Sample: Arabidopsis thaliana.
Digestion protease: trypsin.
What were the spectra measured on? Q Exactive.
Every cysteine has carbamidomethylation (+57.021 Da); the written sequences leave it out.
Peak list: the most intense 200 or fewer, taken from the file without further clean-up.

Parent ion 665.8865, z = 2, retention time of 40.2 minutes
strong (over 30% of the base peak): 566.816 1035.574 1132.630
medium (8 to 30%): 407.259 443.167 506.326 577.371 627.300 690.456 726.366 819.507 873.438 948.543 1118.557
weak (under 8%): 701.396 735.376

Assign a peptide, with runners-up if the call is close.
VVPSEELAVFIK
Confidence: firm, 99%
Other possibilities: none close

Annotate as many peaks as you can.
[(566.82, "y10++"), (1035.57, "y9"), (1132.63, "y10"), (948.54, "y8"), (627.30, "int PSEELA"), (407.26, "y3"), (577.37, "y5"), (819.51, "y7"), (690.46, "y6")]